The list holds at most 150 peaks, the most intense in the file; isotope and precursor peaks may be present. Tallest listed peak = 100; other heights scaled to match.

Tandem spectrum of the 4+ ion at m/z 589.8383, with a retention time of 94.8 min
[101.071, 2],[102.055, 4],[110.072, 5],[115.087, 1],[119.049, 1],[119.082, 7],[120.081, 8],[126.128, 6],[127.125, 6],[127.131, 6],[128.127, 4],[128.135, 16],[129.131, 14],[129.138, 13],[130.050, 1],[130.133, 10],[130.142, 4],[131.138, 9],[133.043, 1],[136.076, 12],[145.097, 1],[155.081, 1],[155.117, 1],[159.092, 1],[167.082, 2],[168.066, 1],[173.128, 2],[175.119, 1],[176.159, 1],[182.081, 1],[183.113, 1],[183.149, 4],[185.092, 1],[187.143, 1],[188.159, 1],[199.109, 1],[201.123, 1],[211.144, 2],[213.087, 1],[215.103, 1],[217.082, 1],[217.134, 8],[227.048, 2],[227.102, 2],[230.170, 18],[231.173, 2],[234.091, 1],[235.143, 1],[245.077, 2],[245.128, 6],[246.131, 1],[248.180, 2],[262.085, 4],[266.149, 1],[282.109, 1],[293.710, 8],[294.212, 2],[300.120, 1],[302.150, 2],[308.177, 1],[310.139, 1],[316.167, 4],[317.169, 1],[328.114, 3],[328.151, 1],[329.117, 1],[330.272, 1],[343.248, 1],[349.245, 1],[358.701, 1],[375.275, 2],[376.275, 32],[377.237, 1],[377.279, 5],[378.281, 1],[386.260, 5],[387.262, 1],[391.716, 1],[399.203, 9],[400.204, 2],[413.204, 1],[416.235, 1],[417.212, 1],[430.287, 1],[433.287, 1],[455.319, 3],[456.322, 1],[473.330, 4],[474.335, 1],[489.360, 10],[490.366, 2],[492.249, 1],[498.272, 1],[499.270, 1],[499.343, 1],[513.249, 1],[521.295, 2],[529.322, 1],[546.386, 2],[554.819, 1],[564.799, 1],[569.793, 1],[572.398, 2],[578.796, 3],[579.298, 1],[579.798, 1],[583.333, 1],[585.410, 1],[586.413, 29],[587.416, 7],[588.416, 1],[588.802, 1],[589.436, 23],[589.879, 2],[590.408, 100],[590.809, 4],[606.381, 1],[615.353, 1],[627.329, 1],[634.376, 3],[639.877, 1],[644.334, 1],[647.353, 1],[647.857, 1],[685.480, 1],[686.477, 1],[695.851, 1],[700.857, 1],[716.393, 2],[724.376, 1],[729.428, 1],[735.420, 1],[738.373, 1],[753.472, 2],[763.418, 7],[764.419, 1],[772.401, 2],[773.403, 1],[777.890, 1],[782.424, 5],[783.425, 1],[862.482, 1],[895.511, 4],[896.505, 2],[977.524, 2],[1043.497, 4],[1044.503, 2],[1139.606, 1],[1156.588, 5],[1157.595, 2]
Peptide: TC(+57.02)PK(+229.16)PDDIPFATVVPLK(+229.16) [secure, 99%]
Mods: carbamidomethylation on C2, a TMT 6/10/11-plex tag on K4 and a TMT 6/10/11-plex tag on K17
Formula: C103[13C]8H180N22[15N]2O29S
Theoretical neutral mass: 2355.3278 Da
Backbone bonds with an ion: 10 of 16
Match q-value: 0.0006
Protein match: Beta-2-glycoprotein 1 (APOH, P33703)
Residues: 22-38
Protein's organism: Canis lupus
Neutral mass: 2355.324 Da
Order taken from the database: T1-C2, P3-K4, P5-D7, A11-V13
What each peak is: 120.081 imm. F; 126.128 reporter ion; 127.125 reporter ion; 127.131 reporter ion; 128.127 reporter ion; 128.135 reporter ion; 129.131 reporter ion; 129.138 reporter ion; 130.133 reporter ion; 130.142 reporter ion; 131.138 reporter ion; 133.043 imm. C(cam); 230.170 tag ion; 231.173 tag ion 13C; 234.091 a2; 262.085 b2; 293.710 y3²⁺; 294.212 y3²⁺ 13C; 316.167 PFA internal; 317.169 PFA internal 13C; 328.114 PDD internal; 329.117 PDD internal 13C; 343.248 y4²⁺; 358.701 b4²⁺; 376.275 y1; 377.279 y1 13C; 378.281 y1 13C2; 417.212 PFAT internal; 489.360 y2; 490.366 y2 13C; 513.249 b7-H2O²⁺; 569.793 b8-H2O²⁺; 578.796 b8²⁺; 579.298 b8²⁺ 13C; 579.798 b8²⁺ 13C2; 586.413 y3; 587.416 y3 13C; 588.416 y3 13C2; 615.353 PFATVV internal; 627.329 b9²⁺; 685.480 y4; 686.477 y4 13C; 700.857 b10²⁺; 716.393 b4; 777.890 b12-H2O²⁺; 782.424 PK(+229.16)PDD internal; 783.425 PK(+229.16)PDD internal 13C; 895.511 PK(+229.16)PDDI internal; 1043.497 b7; 1044.503 b7 13C; 1156.588 b8; 1157.595 b8 13C

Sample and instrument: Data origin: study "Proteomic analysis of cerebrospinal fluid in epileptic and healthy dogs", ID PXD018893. Species sampled: Canis lupus familiaris. The sample: material: cerebrospinal fluid. Proteins were cut into peptides with trypsin. Instrument: Q Exactive Plus.